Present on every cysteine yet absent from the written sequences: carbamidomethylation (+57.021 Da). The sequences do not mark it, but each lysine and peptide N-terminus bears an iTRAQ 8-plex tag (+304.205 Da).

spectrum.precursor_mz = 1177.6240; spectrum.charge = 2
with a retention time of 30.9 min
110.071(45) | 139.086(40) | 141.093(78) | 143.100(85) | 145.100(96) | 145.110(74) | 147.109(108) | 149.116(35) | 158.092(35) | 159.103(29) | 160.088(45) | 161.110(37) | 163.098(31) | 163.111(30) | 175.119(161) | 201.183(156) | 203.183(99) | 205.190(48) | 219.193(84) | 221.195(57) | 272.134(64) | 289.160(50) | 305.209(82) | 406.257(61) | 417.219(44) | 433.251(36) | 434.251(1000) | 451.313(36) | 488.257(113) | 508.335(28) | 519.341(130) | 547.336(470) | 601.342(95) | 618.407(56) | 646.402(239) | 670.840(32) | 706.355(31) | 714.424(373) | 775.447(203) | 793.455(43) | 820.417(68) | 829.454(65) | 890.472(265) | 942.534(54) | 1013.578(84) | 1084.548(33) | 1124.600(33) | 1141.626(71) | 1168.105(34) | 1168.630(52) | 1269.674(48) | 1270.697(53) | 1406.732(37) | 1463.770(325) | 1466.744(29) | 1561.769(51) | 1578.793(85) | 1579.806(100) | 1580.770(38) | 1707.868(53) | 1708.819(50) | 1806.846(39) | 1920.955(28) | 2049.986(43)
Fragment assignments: y1 (175.12), y2 (289.16), y3 (417.22), y4 (488.26), y5 (601.34), y6 (714.42), y7 (829.45), y8 (942.53), y9 (1013.58), y10 (1141.63), y11 (1269.67), y12 (1406.73), y13 (1463.77), y14 (1578.79), b1 (434.25), b2 (547.34), b3 (646.40), b4 (775.45), b5 (890.47), b7 (1084.55), b9 2+ (670.84), b10 2+ (706.36), b12 2+ (820.42), y1-NH3 (158.09), y2-NH3 (272.13), y10-NH3 (1124.60), y14-NH3 (1561.77), a1 (406.26), a2 (519.34), a3 (618.41), p-H2O 2+ (1168.11), Imm-H (110.07), cleaved tag (305.21), y14 iso1 (1579.81)
Proposed peptide: EIVEN(deam)GHQQALDILAQNR at M+1
Match confidence: 90%
Modified residues: deamidation on N5
Theoretical neutral mass: 2352.2340 Da
Intensity explained: 74%
Bond coverage: 17 of 17
Protein: ATP-dependent zinc metalloprotease FtsH (ftsH, B0JL29)
Location: 570-587
Protein's organism: Microcystis aeruginosa

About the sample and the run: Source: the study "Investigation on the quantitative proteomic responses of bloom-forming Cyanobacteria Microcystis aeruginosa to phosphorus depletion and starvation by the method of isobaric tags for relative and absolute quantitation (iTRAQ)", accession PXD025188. Sample source (organism): Microcystis aeruginosa. Sample conditions: strain: FACHB-905; material: cells; medium: BG-11 with varied phosphorus; time: 7 days; mixed conditions: phosphorus 5.4 mg/L (2 replicates), 0.054 mg/L (3 replicates), 0 mg/L (3 replicates); fraction: SCX fraction 9. The digest was prepared with trypsin. Instrument used: Q Exactive HF. Fragmentation used: HCD.